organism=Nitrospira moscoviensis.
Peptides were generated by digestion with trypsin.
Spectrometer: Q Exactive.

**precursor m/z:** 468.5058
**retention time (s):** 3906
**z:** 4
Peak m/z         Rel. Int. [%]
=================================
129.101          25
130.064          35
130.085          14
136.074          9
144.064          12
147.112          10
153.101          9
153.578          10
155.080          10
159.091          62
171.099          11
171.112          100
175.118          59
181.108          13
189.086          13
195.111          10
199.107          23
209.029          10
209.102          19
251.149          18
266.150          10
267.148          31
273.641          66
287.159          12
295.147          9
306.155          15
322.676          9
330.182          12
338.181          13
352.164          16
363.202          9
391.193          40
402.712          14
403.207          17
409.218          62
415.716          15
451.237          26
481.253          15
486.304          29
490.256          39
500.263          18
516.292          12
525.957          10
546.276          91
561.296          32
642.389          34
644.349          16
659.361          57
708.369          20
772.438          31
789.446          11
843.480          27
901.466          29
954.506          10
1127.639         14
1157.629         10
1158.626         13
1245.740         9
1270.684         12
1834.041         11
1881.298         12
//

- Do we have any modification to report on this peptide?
  No, none to report.

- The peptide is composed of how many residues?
  The peptide has 17 residues.

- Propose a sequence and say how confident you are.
  TPPPAHLGAWALLHAYR (high, 99%)

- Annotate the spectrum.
  171.11 = a2; 546.28 = y4; 273.64 = y4^2; 409.22 = y3; 159.09 = immonium W; 175.12 = y1; 659.36 = y5; 772.44 = y6; 843.48 = y7; 199.11 = b2; 209.10 = internal AH; 500.26 = internal PPPAH; 251.15 = internal HL; 403.21 = internal PPAH; 306.16 = internal PAH; 181.11 = internal AH-28; 338.18 = y2; 516.29 = internal PPAHL; 330.18 = y5^2; 266.15 = internal PPA; 195.11 = internal PP; 525.96 = y14^3; 363.20 = internal PPPA; 136.07 = immonium Y

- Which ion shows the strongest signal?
  For m/z 171.112, the assignment is a2: the first 2 residues (TP), charge 1+, minus CO.

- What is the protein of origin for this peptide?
  Putative Ribosomal RNA small subunit methyltransferase D (NITMOv2_2053, A0A0K2GBZ6), residues 156 to 172.